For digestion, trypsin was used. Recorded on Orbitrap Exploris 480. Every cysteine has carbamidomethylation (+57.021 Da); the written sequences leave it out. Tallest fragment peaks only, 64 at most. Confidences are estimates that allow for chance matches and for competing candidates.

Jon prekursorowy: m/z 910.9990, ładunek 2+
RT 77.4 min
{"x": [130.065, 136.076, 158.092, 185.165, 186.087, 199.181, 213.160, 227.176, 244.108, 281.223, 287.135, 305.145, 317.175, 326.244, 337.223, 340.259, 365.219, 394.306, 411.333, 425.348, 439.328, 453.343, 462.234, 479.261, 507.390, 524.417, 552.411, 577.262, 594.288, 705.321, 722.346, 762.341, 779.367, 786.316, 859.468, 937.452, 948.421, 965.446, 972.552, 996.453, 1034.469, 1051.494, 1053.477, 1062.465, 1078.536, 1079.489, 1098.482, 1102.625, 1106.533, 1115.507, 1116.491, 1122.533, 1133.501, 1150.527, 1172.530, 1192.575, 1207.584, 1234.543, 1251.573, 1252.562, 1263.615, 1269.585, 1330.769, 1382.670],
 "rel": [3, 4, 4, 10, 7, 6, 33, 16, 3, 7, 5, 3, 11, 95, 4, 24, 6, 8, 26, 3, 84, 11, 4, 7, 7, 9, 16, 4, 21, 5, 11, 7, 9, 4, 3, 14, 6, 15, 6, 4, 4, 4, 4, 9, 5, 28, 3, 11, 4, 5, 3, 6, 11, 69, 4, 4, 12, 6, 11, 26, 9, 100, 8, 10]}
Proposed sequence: IVLLLPGPINDQGWNAT
P(correct): 99%
Other contenders: none found
Modifications: none | Theoretical neutral mass: 1819.9832 Da | Measured neutral mass: 1819.983 Da | Order not fixed by the main ion series: I1-V2, P8-G13, N15-T17
Assignments: internal QG-CO = 158.092 | a2 = 185.165 | internal QG = 186.087 | internal LL-CO = 199.181 | b2 = 213.160 | internal LL = 227.176 | internal GW = 244.108 | y3-H2O = 287.135 | y3 = 305.145 | b3 = 326.244 | internal LLL = 340.259 | internal LPGP = 365.219 | a4 = 411.333 | b4 = 439.328 | internal PGPIN = 479.261 | a5 = 524.417 | b5 = 552.411 | internal PGPIND = 594.288 | y10-NH3 = 1098.482 | y10 = 1115.507 | y11 = 1172.530 | y12-H2O = 1251.573 | y12-NH3 = 1252.562 | y12 = 1269.585 | b13 = 1330.769 | y13 = 1382.670